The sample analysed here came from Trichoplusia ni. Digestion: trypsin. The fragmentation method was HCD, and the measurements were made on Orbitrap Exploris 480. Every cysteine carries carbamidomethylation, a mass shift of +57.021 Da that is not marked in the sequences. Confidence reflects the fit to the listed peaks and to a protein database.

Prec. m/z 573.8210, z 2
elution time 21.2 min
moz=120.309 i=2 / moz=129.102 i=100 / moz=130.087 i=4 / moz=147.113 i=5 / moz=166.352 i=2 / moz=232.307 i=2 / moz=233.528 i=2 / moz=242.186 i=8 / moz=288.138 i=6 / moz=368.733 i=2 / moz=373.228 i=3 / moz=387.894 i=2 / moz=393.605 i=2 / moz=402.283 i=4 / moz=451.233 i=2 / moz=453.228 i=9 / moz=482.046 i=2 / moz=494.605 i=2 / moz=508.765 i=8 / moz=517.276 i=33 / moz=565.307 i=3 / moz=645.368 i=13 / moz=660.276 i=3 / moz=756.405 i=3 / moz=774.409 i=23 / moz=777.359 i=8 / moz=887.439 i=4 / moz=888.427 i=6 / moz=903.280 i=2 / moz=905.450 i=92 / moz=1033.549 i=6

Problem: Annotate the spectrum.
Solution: 147.113 is y1, 402.283 is y3, 645.368 is y5, 774.409 is y6, 905.450 is y7, 453.228 is y7²⁺, 1033.549 is y8, 517.276 is y8²⁺, 242.186 is b2, 373.228 is b3, 451.233 is b7²⁺, 129.102 is y1-H2O, 130.087 is y1-NH3, 756.405 is y6-H2O, 887.439 is y7-H2O, 888.427 is y7-NH3, 508.765 is y8-NH3²⁺, 565.307 is p-NH3²⁺

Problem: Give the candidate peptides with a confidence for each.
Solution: IKMENERVK
Conf.: 99%

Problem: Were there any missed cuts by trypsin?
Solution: 2, located after K2 and R7.

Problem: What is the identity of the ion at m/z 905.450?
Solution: m/z 905.450 is due to y7, that is, the last 7 residues (MENERVK), charge 1+.

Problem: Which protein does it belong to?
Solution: Uncharacterized protein LOC113496134 (LOC113496134, A0A7E5VRY9), residues 280 to 288.

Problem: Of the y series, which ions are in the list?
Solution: y1, y3, y5, y6, y7 and y8.